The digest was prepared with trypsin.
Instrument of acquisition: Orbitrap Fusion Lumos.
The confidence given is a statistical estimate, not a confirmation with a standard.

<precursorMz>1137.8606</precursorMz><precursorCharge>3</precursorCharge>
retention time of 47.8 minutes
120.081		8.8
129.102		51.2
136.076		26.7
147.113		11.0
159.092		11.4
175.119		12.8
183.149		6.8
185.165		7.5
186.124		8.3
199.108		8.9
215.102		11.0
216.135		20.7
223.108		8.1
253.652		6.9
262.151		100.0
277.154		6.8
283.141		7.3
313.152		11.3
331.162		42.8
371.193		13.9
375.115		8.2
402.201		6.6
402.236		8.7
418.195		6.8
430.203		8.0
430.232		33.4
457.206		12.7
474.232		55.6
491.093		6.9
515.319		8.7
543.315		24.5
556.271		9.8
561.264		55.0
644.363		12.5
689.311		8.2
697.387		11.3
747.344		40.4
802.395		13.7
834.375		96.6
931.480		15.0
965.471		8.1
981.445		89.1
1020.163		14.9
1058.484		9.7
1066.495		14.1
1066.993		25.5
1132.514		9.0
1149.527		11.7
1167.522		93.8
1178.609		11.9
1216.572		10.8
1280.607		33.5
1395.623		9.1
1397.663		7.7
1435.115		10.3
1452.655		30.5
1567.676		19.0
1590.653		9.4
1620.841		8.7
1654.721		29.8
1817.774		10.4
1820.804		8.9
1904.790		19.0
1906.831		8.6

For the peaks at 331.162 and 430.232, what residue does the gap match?
The residue matching the gap of 99.070 is valine (V), residue mass 99.068.

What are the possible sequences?
#1 SKDVITATDGKDLYSYSDGDIWFSWSPDSR (confidence 99%)

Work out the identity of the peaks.
175.119 is y1 | 262.151 is y2 | 474.232 is y4 | 561.264 is y5 | 747.344 is y6 | 834.375 is y7 | 981.445 is y8 | 1167.522 is y9 | 1280.607 is y10 | 1395.623 is y11 | 1452.655 is y12 | 1567.676 is y13 | 1654.721 is y14 | 1817.774 is y15 | 216.135 is b2 | 331.162 is b3 | 430.232 is b4 | 543.315 is b5 | 644.363 is b6 | 931.480 is b9 | 1066.495 is b20++ | 457.206 is y4-NH3 | 689.311 is y11-H2O++ | 199.108 is b2-NH3 | 313.152 is b3-H2O | 697.387 is b7-H2O | 402.236 is a4 | 515.319 is a5 | 186.124 is int. GK | 215.102 is int. DV | 277.154 is int. LY | 375.115 is int. SDGD | 402.201 is int. TDGK | 120.081 is immonium F | 136.076 is immonium Y | 159.092 is immonium W | 1066.993 is b20++ iso1

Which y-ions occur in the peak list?
y1, y2, y4, y5, y6, y7, y8, y9, y10, y11, y12, y13, y14 and y15.

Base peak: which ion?
Identity of m/z 262.151: y2 - the last 2 residues (SR), charge 1+.

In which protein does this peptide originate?
Tricorn protease homolog (CUB97_03705, A0A2M8M8C2), residues 435 to 464; the same sequence is also encoded elsewhere (other genes: 7).

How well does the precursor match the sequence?
The theoretical m/z is 1137.8599, which gives an error of +0.6 ppm.